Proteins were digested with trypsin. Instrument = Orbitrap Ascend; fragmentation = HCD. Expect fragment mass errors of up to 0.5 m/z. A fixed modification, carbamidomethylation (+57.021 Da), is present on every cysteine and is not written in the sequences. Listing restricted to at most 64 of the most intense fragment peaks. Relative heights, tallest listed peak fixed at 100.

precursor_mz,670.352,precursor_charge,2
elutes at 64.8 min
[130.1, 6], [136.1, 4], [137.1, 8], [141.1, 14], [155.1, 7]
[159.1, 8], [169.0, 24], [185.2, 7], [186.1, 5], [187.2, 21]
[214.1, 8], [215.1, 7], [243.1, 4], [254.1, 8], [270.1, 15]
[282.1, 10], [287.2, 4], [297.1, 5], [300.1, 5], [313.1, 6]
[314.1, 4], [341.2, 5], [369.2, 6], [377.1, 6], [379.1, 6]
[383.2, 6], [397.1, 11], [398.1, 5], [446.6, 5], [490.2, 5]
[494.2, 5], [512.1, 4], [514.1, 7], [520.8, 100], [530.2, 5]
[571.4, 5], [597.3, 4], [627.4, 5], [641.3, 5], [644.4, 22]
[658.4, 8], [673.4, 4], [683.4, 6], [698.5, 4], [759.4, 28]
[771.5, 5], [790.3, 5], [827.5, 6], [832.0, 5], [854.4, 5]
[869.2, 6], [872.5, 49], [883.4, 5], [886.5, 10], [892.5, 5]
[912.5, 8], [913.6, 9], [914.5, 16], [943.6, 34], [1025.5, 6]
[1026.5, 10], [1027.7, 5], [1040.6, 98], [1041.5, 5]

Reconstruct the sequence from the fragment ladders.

Precursor m/z 670.352 at 2+ works out to 1338.689 Da neutral mass.

y series, reading in from the C-terminus, initial value water plus a proton (19.018):
y(n) 155.1: +136.1 = an unresolved gap
y(n) 270.1: +115.0 = D
y(n) 383.2: +113.1 = L/I
y(n) 530.2: +147.0 = F
y(n) 644.4: +114.2 = N
y(n) 759.4: +115.0 = D
y(n) 872.5: +113.1 = L/I
y(n) 943.6: +71.1 = A
y(n) 1040.6: +97.0 = P
How far from the last y ion to MH+? 299.1 = a gap that may be L/I + W (this step gives no order)

Stepping through the b ions from the N-terminus, beginning from a proton (1.007):
b(n) 187.2: +186.2 = a gap that may be W, or A + D, or E + G, or S + V (this step gives no order)
b(n) 300.1: +112.9 = L/I
b(n) 397.1: +97.0 = P

So far the sequence reads [186.2]LPALDNFLD[136.1], with masses in place of the unread parts. I and L are not distinguished.

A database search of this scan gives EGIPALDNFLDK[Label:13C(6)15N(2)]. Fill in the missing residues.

186.2 Da is EG, whose residues add up to 186.064.
136.1 Da is K[Label:13C(6)15N(2)], whose residues add up to 136.109.
Whole peptide: calculated 1338.691 Da, measured 1338.689.

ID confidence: confident, 99%
Matched peaks: 137.1 y1-H2O, 155.1 y1, 159.1 a2, 169.0 b2-H2O, 187.2 b2, 270.1 y2, 282.1 b3-H2O, 300.1 b3, 369.2 a4, 379.1 b4-H2O, 383.2 y3, 397.1 b4, 520.8 y9^2+, 530.2 y4, 627.4 y5-NH3, 644.4 y5, 759.4 y6, 854.4 y7-H2O, 872.5 y7, 943.6 y8, 1040.6 y9, 1041.5 y9 iso1